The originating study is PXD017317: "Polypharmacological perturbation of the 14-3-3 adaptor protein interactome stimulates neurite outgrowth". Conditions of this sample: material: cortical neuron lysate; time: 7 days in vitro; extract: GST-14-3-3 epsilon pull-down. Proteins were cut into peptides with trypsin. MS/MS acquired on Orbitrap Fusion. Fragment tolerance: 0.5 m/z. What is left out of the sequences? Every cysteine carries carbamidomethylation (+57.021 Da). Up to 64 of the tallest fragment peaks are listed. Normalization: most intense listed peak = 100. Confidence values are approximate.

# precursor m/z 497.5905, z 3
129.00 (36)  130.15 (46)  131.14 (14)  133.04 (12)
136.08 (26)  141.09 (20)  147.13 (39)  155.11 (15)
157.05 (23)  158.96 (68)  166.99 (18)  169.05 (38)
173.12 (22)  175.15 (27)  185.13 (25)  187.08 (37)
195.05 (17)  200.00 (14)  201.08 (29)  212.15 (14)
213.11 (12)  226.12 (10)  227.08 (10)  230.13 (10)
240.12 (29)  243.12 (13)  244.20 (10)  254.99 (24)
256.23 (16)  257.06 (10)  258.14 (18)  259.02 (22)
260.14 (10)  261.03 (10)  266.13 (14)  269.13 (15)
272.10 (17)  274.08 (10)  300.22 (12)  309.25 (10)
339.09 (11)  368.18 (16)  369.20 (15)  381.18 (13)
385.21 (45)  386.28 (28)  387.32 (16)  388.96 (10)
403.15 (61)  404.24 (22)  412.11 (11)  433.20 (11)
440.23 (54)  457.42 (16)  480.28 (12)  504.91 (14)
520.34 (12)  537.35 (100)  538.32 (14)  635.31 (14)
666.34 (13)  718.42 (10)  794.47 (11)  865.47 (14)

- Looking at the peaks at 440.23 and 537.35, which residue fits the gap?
  The gap comes to 97.12. The residue that fits is proline (P), residue mass 97.05.

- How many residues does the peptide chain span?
  Number of residues: 15.

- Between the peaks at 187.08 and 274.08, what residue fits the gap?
  The match is serine (S): gap 87.00, residue mass 87.03.

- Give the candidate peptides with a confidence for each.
  DASLAPAAQEPPAPR
Reliability: confident

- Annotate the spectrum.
  m/z 537.35: y5
m/z 158.96: a2
m/z 440.23: y4
m/z 169.05: b2-H2O
m/z 187.08: b2
m/z 175.15: y1
m/z 272.10: y2
m/z 865.47: y8
m/z 538.32: y5+i
m/z 666.34: y6
m/z 520.34: y5-NH3
m/z 794.47: y7
m/z 433.20: y8^2
m/z 274.08: b3

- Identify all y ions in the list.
  y1, y2, y4, y5, y6, y7 and y8.